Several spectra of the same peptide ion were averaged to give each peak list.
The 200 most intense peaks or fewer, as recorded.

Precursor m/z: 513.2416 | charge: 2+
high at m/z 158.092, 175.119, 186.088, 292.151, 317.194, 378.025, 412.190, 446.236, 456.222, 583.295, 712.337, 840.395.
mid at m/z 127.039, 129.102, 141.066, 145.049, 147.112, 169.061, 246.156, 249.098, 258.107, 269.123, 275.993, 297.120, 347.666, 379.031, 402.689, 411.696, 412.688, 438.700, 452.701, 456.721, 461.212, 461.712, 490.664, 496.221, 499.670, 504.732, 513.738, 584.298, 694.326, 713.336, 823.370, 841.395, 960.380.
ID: NAQEHEAAR
Reliability: 0.99
Next best: none
Formula: C40H64N16O16; Bond coverage: 8 of 8; Source protein: Cell division protein ZipA (zipA, P77173); Protein positions: 77-85; Order taken from the database: none
Identified fragments: 175.119 -> y1, 246.156 -> y2, 317.194 -> y3, 446.236 -> y4, 583.295 -> y5, 292.151 -> y5 2+, 712.337 -> y6, 840.395 -> y7, 456.222 -> y8 2+, 186.088 -> b2, 694.326 -> y6-H2O, 347.666 -> y6-H2O 2+, 823.370 -> y7-NH3, 411.696 -> y7-H2O 2+, 412.190 -> y7-NH3 2+, 169.061 -> b2-NH3, 297.120 -> b3-NH3, 158.092 -> a2, 504.732 -> p-NH3 2+, 258.107 -> internal QE, 412.688 -> y7-NH3 2+ M+1, 456.721 -> y8 2+ M+1, 584.298 -> y5 M+1, 713.336 -> y6 M+1, 841.395 -> y7 M+1

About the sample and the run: Sample species: Escherichia coli. Fragmentation method: HCD.